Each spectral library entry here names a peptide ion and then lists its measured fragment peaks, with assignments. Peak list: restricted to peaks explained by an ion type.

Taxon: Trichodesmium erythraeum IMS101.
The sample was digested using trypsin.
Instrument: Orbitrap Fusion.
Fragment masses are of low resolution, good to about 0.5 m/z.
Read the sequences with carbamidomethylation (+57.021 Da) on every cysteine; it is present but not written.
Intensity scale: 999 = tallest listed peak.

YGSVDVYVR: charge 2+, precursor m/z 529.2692
158.13 78 y1-17
175.09 206 y1
193.08 157 a2
203.13 114 b2-18
221.14 397 b2
257.13 83 y2-17
274.16 68 y2
290.11 165 b3-18
308.06 118 b3
420.20 108 y3-17
437.19 330 y3
536.29 772 y4
537.26 176 y4 M+1
603.27 109 b6-18
651.32 999 y5
652.29 340 y5 M+1
750.36 321 y6
751.36 124 y6 M+1
837.37 521 y7
838.43 209 y7 M+1
876.43 73 y8-18
877.40 73 y8-17
894.44 922 y8
895.39 411 y8 M+1
Conf.: confident, 99%

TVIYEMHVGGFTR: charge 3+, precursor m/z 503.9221
136.05 219 immonium Y
173.14 999 a2
175.11 142 y1
201.11 212 b2
387.14 205 y7^2
508.27 96 y9-18^2
537.25 726 y5
538.24 220 y5 M+1
598.73 274 y10^2
636.28 568 y6
637.32 218 y6 M+1
773.39 471 y7
774.35 207 y7 M+1
904.41 173 y8
1033.44 138 y9
Conf.: confident, 99%

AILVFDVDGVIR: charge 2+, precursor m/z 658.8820
157.08 451 a2 or y1-18
175.12 315 y1
185.08 706 b2
298.15 411 b3
426.19 126 y4-18
444.24 589 y4
445.26 115 y4 M+1
559.28 207 y5
730.41 153 a7
773.40 537 y7
774.39 221 y7 M+1
920.46 999 y8
921.42 562 y8 M+1
1019.50 439 y9
1020.49 319 y9 M+1
1132.55 334 y10
1133.62 215 y10 M+1
Conf.: confident, 99%